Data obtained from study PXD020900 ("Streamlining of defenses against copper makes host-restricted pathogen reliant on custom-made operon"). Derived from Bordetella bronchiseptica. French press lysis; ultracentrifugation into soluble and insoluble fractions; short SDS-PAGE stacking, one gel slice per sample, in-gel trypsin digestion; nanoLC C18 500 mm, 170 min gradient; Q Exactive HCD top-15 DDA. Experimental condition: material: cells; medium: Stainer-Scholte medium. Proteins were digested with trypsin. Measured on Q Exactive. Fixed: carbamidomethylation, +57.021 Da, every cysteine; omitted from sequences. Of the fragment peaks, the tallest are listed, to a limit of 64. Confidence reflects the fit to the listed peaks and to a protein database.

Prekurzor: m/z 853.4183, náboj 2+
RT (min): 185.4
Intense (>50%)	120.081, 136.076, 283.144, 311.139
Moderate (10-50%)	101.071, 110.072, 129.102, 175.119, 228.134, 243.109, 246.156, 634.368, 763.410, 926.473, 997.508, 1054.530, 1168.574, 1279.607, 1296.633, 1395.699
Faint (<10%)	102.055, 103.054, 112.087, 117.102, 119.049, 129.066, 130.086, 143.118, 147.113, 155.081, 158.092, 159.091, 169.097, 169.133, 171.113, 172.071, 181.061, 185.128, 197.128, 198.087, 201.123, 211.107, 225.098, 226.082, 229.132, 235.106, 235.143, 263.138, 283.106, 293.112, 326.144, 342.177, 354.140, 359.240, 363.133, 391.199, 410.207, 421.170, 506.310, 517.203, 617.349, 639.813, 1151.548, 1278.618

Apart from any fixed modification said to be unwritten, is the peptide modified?
None.

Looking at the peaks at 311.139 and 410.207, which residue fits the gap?
Gap of 99.068 observed, consistent with residue mass 99.068 for valine (V).

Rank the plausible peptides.
FYVQNGAYEQFLAR
Match probability: 99%
Not ruled out: nothing close

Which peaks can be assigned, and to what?
m/z 175.119: y1
m/z 246.156: y2
m/z 359.240: y3
m/z 506.310: y4
m/z 634.368: y5
m/z 763.410: y6
m/z 926.473: y7
m/z 997.508: y8
m/z 1054.530: y9
m/z 1168.574: y10
m/z 1296.633: y11
m/z 1395.699: y12
m/z 311.139: b2
m/z 410.207: b3
m/z 158.092: y1-NH3
m/z 229.132: y2-NH3
m/z 1151.548: y10-NH3
m/z 1278.618: y11-H2O
m/z 1279.607: y11-NH3
m/z 639.813: y11-H2O++
m/z 283.144: a2
m/z 129.066: internal GA
m/z 172.071: internal NG
m/z 185.128: internal LA
m/z 228.134: internal VQ
m/z 235.106: internal AY
m/z 235.143: internal YV-CO
m/z 243.109: internal QN
m/z 263.138: internal YV
m/z 293.112: internal YE
m/z 342.177: internal VQN
m/z 391.199: internal YVQ
m/z 421.170: internal YEQ
m/z 101.071: imm Q
m/z 102.055: imm E
m/z 112.087: imm R-NH3
m/z 120.081: imm F
m/z 136.076: imm Y

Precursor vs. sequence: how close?
By calculation the m/z is 853.4203, which means an error of -2.3 ppm.